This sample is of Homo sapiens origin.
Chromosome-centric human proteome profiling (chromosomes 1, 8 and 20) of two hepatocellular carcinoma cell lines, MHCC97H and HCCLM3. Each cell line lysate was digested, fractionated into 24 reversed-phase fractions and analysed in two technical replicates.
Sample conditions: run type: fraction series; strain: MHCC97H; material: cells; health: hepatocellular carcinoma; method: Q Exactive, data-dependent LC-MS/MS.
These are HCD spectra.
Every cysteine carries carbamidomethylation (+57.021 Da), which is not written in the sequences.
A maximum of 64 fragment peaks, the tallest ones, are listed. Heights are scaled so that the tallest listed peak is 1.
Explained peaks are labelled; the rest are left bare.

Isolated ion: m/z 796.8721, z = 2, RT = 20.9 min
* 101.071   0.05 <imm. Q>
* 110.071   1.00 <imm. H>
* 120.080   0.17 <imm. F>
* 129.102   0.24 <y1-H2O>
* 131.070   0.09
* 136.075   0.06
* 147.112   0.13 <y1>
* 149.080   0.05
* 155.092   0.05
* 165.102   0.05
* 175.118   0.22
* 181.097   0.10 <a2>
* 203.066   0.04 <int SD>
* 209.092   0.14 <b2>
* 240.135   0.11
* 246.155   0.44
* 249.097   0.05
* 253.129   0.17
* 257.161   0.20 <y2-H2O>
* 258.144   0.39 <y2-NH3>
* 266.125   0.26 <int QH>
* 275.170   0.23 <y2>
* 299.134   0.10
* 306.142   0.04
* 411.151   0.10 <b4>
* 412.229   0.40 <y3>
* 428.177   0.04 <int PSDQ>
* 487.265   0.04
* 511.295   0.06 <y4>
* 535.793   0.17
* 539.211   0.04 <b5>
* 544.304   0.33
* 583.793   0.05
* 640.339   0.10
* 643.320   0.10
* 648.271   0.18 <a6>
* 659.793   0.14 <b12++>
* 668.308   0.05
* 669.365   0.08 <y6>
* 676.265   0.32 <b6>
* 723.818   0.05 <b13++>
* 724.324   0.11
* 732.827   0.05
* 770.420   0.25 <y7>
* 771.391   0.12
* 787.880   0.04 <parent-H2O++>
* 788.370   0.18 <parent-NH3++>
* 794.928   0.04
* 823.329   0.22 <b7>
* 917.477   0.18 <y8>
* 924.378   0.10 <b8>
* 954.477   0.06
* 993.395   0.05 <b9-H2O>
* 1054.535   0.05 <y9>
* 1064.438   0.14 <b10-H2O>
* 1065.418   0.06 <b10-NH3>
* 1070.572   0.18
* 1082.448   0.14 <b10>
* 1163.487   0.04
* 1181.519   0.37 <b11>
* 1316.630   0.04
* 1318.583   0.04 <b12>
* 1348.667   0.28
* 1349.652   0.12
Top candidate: (pyro)-QPSDQHFTSAVHQK
Posterior probability: 99%
Next best: none in contention
Elemental formula: C69H101N21O23; Calculated mass: 1591.7379 Da; Precursor error: -5.2 ppm; Cleavages seen: 10 of 13; Source protein: Unconventional myosin-VI (MYO6, Q9UM54); Protein's organism: Homo sapiens; Measured neutral mass: 1591.730 Da